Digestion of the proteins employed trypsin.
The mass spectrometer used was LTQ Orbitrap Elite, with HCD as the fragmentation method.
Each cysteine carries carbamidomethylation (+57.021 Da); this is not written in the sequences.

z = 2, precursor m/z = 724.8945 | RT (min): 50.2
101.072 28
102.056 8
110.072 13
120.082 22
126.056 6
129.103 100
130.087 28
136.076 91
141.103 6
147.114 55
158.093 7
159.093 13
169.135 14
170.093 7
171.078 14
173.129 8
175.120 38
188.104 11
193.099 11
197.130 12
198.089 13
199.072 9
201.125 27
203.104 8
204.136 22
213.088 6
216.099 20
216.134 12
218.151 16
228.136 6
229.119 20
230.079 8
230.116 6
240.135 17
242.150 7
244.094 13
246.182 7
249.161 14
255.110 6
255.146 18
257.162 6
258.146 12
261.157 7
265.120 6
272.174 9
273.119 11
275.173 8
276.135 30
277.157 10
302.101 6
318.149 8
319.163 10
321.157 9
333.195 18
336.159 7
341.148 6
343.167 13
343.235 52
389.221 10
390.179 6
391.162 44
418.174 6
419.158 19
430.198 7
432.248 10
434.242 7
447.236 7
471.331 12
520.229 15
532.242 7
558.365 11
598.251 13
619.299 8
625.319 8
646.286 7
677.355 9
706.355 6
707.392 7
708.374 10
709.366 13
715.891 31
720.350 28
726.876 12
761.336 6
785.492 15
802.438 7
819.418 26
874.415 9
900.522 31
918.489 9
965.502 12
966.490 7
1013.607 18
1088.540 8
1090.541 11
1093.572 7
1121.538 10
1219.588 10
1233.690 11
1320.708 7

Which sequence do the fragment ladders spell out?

Precursor neutral mass is 1447.774 Da (m/z 724.8945, charge state 2+).

y ions, from the C-terminus, starting at water plus a proton (19.018):
y1 147.114: +128.096 = K
y2 246.182: +99.068 = V
y3 343.235: +97.053 = P
y4 471.331: +128.096 = K
y5 558.365: +87.034 = S
y7 785.492: +227.127 = a gap that may be A + R, or L/I + N, or Q + V (this step gives no order)
y8 900.522: +115.030 = D
y9 1013.607: +113.085 = L/I
y11 1233.690: +220.083 = a gap that may be G + Y (this step gives no order)
The gap from the last y ion to the whole peptide (MH+) is 215.09, which corresponds to a gap that may be N + T, or Q + S (this step gives no order)

b series, N-terminal end first, starting from the mass of a proton (1.007):
b2 216.099: +215.092 = a gap that may be N + T, or Q + S (this step gives no order)
b3 273.119: +57.020 = G

Between the cleavages of b 273.119 and y 1013.607, by the precursor mass: 163.06 = Y

Sequence with mass gaps: <gap 215.092>GYLD<gap 227.127>SKPVK. L stands for leucine or isoleucine, which have the same mass.

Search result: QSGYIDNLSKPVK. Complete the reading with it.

215.092 Da is QS, whose residues add up to 215.091.
227.127 Da is NL, whose residues add up to 227.127.
Peptide mass: 1447.767 Da (calculated).

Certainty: 99%
Ion assignments:
101.072,a1
129.103,y1-H2O
130.087,y1-NH3
136.076,Imm-Y
147.114,y1
188.104,a2
198.089,b2-H2O
199.072,b2-NH3
216.099,b2
246.182,y2
255.110,b3-H2O
273.119,b3
343.235,y3
418.174,b4-H2O
419.158,b4-NH3
430.198,int. DNLS
471.331,y4
532.242,b5-NH3
558.365,y5
646.286,b6-H2O
715.891,prec-H2O++
785.492,y7
900.522,y8
1013.607,y9
1088.540,b10-H2O
1233.690,y11